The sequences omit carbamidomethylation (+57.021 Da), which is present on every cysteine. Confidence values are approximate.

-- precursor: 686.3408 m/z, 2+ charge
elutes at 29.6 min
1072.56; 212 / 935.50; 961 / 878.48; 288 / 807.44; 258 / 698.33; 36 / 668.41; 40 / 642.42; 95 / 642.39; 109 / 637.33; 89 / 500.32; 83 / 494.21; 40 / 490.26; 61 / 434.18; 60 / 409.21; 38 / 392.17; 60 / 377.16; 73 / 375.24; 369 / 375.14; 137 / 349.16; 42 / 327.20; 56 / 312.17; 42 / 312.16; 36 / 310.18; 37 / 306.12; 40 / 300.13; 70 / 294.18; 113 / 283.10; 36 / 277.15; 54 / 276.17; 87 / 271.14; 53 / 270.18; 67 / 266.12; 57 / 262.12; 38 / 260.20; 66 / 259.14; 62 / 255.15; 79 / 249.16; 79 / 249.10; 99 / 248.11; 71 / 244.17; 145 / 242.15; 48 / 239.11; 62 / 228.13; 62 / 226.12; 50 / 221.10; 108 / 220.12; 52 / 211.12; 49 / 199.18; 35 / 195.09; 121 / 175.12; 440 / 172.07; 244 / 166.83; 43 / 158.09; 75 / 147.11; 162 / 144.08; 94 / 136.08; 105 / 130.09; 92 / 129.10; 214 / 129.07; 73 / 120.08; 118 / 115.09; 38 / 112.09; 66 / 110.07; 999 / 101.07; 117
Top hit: [Carbamyl]-QQHGAGLFDVTR
How sure: very high, 99%
Mods: carbamylation on the N-terminus | Chemical formula: C58H90N20O19 | Calculated monoisotopic mass: 1370.6691 Da | Precursor mass error: -1.5 ppm | Share of listed intensity explained: 63% | Bond coverage: 10 of 11 | Protein match: Tripeptidyl-peptidase 1 (TPP1, O14773) | Residues: 509-520 | Order taken from the database: G6-L7
Matched peaks: 101.07 -> imm. Q; 110.07 -> imm. H; 112.09 -> imm. R-NH3; 120.08 -> imm. F; 129.07 -> int(GA); 144.08 -> a(1); 158.09 -> y(1)-NH3; 172.07 -> b(1); 175.12 -> y(1); 195.09 -> int(HG); 242.15 -> int(AGL); 259.14 -> y(2)-NH3; 266.12 -> int(QH); 276.17 -> y(2); 283.10 -> b(2)-NH3; 300.13 -> b(2); 375.24 -> y(3); 490.26 -> y(4); 494.21 -> b(4); 637.33 -> y(5); 807.44 -> y(7); 878.48 -> y(8); 935.50 -> y(9); 1072.56 -> y(10)

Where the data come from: This sample is of Homo sapiens origin. Sample details: clinical group: histologically normal; time: adult; material: monocytes; extract: basic reversed-phase peptide fractionation; method: basic reversed-phase fractionation, LTQ Orbitrap Velos; fraction: 08. These are HCD spectra.